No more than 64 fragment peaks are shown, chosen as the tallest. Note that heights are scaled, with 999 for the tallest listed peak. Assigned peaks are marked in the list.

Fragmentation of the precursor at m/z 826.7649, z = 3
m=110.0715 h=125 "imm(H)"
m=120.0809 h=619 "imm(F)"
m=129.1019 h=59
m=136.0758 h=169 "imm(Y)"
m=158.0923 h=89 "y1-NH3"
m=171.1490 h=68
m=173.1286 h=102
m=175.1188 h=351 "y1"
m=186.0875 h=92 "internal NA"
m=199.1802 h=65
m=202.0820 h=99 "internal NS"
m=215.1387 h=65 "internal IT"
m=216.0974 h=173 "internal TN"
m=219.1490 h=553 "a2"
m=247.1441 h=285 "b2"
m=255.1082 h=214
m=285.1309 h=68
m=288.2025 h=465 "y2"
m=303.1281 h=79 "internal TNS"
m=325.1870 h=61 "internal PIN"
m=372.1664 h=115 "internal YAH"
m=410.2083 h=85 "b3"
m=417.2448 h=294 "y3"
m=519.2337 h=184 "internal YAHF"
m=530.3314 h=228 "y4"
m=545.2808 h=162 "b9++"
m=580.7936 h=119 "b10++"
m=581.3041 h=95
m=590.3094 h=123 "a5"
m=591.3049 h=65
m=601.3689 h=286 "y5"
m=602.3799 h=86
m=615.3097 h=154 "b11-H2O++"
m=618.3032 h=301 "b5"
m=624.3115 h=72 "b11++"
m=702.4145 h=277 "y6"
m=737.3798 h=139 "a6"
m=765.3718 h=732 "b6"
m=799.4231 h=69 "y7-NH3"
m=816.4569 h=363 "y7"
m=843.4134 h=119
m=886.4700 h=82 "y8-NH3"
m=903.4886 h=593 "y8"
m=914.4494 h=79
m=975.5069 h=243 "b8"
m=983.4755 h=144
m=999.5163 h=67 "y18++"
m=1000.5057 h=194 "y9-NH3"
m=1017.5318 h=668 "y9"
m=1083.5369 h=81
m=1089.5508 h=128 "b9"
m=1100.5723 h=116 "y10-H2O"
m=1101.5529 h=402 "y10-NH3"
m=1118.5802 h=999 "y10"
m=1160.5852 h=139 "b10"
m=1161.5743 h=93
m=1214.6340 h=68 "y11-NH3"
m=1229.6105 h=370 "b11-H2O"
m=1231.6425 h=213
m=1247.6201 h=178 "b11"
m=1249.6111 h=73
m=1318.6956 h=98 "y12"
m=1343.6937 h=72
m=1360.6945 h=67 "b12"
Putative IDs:
* FVYAHFPINASITNSNTAIEIR, probability 99%
Modifications: none | Monoisotopic mass: 2477.2703 Da | Mass error: +1.0 ppm | Explained intensity: 87% | Cleavages seen: 19 of 21 | Observed mass: 2477.273 Da | Order not shown by the fragments: F1-V2, P7-I8

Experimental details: Enzyme: trypsin. These spectra were measured on Q Exactive.